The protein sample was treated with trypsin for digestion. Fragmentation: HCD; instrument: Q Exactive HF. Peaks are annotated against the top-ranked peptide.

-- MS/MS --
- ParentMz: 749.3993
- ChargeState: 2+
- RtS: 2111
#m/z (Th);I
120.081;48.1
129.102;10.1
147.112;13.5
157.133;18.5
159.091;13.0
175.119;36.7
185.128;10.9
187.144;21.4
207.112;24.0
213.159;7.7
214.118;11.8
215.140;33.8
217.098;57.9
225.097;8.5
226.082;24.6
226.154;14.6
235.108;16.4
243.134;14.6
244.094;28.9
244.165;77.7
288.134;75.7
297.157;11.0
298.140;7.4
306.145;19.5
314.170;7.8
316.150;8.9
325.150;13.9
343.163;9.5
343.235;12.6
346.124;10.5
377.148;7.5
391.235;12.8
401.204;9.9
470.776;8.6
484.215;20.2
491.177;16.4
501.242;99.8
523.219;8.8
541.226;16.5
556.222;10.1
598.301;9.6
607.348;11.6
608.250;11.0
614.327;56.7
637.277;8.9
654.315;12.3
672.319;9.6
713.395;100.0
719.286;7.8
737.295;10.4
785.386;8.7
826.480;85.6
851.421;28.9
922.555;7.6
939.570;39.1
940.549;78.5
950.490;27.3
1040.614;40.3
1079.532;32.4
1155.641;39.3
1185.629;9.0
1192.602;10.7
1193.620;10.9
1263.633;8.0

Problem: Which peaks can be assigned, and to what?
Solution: 175.119 y1; 187.144 int TL-CO; 213.159 int IV; 214.118 int NV; 215.140 int TL; 226.082 b2-H2O; 244.094 b2; 298.140 int VDT-H2O; 316.150 int VDT; 325.150 b3-H2O; 343.163 b3; 484.215 y4-NH3; 501.242 y4; 541.226 b5-H2O; 614.327 y5; 654.315 b6-H2O; 672.319 b6; 713.395 y6; 826.480 y7; 939.570 y8; 1040.614 y9; 1155.641 y10

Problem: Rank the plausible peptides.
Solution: ENVDTLIVIPNDR
Probability correct: 99%

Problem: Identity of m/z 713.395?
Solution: m/z 713.395 is assigned as y6, that is, the last 6 residues (VIPNDR), charge 1+.

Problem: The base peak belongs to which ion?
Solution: Ion: y6. m/z: 713.395. Corresponds to the last 6 residues (VIPNDR), charge 1+.